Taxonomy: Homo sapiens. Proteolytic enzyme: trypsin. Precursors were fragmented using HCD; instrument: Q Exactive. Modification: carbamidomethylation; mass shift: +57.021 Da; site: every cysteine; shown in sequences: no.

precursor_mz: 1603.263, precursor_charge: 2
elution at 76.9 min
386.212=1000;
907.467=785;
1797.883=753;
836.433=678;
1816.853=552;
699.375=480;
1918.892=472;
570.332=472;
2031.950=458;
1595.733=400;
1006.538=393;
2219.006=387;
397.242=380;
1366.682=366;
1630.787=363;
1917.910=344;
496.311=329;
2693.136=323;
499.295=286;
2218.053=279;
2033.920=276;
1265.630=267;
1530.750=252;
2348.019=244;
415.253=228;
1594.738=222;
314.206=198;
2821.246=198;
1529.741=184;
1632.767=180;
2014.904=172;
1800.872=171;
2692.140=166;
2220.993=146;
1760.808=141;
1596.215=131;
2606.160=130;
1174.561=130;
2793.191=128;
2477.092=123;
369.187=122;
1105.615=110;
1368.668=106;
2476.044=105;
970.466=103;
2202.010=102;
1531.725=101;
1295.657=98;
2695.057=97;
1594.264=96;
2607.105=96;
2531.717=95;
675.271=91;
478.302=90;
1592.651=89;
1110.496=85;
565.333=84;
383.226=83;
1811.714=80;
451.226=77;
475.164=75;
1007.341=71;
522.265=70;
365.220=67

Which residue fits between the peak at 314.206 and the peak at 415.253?
For a gap of 101.047, the match is threonine (T), with residue mass 101.048.

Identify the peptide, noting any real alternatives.
SILTVSEEEWNTGETYTCVVAHEALPNR 0.99

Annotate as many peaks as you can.
b_3 314.206, y_3-NH3 369.187, y_3 386.212, b_4-H2O 397.242, b_4 415.253, int HEAL 451.226, int SEEE 475.164, b_5-H2O 496.311, y_4 499.295, y_5 570.332, y_6 699.375, y_7 836.433, y_8 907.467, b_9-H2O 970.466, y_9 1006.538, y_10 1105.615, b_10 1174.561, y_11 1265.630, y_12 1366.682, y_13 1529.741, y_13 isotope 1530.750, precursor-NH3++ 1594.738, y_14 1630.787, y_16 1816.853, y_17 1917.910, y_18-NH3 2014.904, y_18 2031.950